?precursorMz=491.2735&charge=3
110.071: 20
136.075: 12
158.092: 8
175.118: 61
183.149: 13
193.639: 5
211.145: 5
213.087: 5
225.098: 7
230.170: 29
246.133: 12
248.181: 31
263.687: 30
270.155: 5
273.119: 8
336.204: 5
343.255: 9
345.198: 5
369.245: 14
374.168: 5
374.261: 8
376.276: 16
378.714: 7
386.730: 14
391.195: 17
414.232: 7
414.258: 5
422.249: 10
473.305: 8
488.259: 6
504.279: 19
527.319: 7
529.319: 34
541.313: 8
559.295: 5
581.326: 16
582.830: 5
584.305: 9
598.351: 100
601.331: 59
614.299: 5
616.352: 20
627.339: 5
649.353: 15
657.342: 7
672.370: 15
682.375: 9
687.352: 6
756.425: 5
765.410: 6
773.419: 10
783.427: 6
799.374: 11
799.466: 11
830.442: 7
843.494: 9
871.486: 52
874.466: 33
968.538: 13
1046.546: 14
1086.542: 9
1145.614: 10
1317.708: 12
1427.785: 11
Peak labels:
175.118	y(1) +R
391.195	y(3) +TD
504.279	y(4) +L
601.331	y(5) +P
672.370	y(6) +A
773.419	y(7) +T
874.466	y(8) +T
1086.542	y(10) +PD
193.639	b(1)++ +[TMT6plex]-R
598.351	b(3) +PD
871.486	b(6) +TTA
968.538	b(7) +P
541.313	b(8)++ +L
649.353	b(10)++ +TD
158.092	y(1)-NH3
273.119	y(2)-NH3
374.168	y(3)-NH3
584.305	y(5)-NH3
581.326	b(3)-NH3
682.375	b(4)-NH3
783.427	b(5)-NH3
582.830	b(9)-H2O++
843.494	a(6)
183.149	internal PL-CO
211.145	internal PL
213.087	internal PD
230.170	whole tag
Assignment: [TMT6plex]-RPDTTAPLTDR [near certain, 99%]
Theoretical neutral mass: 1470.7993 Da
Residues the ladder does not order: P2-D3, T9-D10

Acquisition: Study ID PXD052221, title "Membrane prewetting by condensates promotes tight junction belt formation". Origin (species): Canis lupus familiaris. Sample conditions: strain: MDCK-II. Protein cleavage by trypsin. The instrument in this experiment was Orbitrap Fusion Lumos.